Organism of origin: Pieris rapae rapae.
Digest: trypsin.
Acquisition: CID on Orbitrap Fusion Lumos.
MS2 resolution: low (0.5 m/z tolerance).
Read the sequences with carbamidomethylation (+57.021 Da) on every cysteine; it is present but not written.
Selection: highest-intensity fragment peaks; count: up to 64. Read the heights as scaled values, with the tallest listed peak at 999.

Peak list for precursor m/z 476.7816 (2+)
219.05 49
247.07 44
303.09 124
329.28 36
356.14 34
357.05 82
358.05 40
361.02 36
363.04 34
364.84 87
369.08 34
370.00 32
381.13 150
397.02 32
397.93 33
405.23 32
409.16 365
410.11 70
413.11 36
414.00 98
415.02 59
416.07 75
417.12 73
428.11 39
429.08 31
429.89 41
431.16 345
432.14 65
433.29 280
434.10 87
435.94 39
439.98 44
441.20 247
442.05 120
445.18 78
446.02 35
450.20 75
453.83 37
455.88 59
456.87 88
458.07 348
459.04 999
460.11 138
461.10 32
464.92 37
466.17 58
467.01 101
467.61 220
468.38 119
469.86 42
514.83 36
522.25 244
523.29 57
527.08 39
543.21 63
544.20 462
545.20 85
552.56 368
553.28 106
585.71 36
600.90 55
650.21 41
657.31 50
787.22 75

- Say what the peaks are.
  303.09 (y2+ +QR) | 431.16 (y3+ +Q) | 544.20 (y4+ +L) | 657.31 (y5+ +L) | 364.84 (y6++ +A) | 409.16 (b4+) | 522.25 (b5+ +L) | 413.11 (y3-H2O+) | 467.61 (prec-H2O++) | 410.11 (b4+ isotope) | 432.14 (y3+ isotope) | 523.29 (b5+ isotope) | 545.20 (y4+ isotope)

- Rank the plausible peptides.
  (pyro)-QIALLQQR (95%)

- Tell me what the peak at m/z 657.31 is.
  At m/z 657.31: y5+, corresponding to the last 5 residues (LLQQR), charge 1+.

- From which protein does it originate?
  Uncharacterized protein (PIBRA_LOCUS14461, A0A9P0U436, Pieris brassicae), residues 684 to 691 (not unique: other genes encoding it, 1).

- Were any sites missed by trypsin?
  Zero.